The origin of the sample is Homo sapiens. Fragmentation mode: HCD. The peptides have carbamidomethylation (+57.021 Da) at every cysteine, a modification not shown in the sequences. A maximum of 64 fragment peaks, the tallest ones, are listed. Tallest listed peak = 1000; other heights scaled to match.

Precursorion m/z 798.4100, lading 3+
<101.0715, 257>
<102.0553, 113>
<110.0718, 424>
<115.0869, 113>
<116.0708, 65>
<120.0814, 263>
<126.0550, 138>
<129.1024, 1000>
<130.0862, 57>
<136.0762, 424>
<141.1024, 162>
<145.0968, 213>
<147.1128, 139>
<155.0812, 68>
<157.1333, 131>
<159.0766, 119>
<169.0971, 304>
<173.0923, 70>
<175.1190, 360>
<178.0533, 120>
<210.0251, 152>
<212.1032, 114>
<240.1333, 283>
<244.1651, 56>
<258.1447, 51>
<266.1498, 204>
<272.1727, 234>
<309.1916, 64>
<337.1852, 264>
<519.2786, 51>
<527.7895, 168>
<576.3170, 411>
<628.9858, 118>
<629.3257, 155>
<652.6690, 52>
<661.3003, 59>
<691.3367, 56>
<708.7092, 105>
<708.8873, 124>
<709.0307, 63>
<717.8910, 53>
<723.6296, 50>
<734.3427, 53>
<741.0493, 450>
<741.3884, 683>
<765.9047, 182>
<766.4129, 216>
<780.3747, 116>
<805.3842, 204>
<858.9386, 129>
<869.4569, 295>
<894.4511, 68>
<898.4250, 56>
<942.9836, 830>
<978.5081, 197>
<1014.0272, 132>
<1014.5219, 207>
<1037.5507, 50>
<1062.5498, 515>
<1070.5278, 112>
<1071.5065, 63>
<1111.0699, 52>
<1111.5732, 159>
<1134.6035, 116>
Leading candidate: TAPPAAPAGEGGPPAPPPNLTSNRR 90%
Molecular formula: C103H165N33O33
Theoretical neutral mass: 2392.2248 Da
Mass error: -6.9 ppm
Bond coverage: 12 of 24
Source protein: Vesicle-associated membrane protein 2 (VAMP2, P63027)
Location: 7-31
Taxon: Homo sapiens
Measured neutral mass: 2392.208 Da
Order not fixed by the main ion series: T1-A2, G9-E10, P13-A15, P17-R24
Assigned peaks:
102.0553: Imm-E
145.0968: a2+
155.0812: b2-H2O+
173.0923: b2+
175.1190: y1+
212.1032: int GGP
240.1333: int PAA
266.1498: int APP
337.1852: int APPA
519.2786: y9-NH3++
527.7895: y9++
576.3170: y10++
708.8873: y13++
741.0493: y23+++
741.3884: y23+++ isotope
765.9047: y15++
766.4129: y15++ isotope
858.9386: y17++
894.4511: y18++
942.9836: y19++
978.5081: y20++
1014.0272: y21++
1014.5219: y21++ isotope
1037.5507: y9-NH3+
1062.5498: y22++
1111.0699: y23++
1134.6035: y10-NH3+